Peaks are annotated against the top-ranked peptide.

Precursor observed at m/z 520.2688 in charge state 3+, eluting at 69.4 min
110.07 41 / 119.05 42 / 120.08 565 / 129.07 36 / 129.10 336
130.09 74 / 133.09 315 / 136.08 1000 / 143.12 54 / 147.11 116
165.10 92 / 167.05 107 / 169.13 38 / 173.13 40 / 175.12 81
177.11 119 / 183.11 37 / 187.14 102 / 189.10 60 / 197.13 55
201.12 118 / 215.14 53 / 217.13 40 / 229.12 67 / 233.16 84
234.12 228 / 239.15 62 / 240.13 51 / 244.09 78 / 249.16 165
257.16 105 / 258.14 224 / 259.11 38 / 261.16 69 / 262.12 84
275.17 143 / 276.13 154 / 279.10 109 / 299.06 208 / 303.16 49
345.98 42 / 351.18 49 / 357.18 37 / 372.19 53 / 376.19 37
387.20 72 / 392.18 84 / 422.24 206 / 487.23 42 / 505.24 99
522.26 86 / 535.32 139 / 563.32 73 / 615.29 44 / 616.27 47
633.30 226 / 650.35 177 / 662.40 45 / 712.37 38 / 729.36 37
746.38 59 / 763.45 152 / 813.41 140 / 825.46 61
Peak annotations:
147.11: y1 +K
275.17: y2 +Q
422.24: y3 +F
535.32: y4 +I
650.35: y5 +D
813.41: y6 +Y
262.12: b2 +(cam)-GF
505.24: b4 +KD
633.30: b5 +Q
746.38: b6 +I
129.10: y1-H2O
130.09: y1-NH3
257.16: y2-H2O
258.14: y2-NH3
487.23: b4-H2O
615.29: b5-H2O
616.27: b5-NH3
729.36: b6-NH3
234.12: a2
201.12: DI-CO internal
229.12: DI internal
233.16: IF-CO internal
244.09: DQ internal
261.16: IF internal
276.13: FQ internal
279.10: YD internal
357.18: DQI internal
372.19: KDQ internal
376.19: DIF internal
392.18: IYD internal
120.08: Imm-F
136.08: Imm-Y
Shortlist:
  (cam)-GFKDQIYDIFQK | more likely than not, 70%
Observed mass: 1557.785 Da

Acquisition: Material from Homo sapiens was analysed. Sample details: strain: UM-UC-3; material: cultured cells; genotype: empty vector control; health: urothelial carcinoma; medium: DMEM GlutaMAX with 10% fetal calf serum. The sample was digested using trypsin. Fragmentation was carried out by HCD, with Q Exactive as the instrument.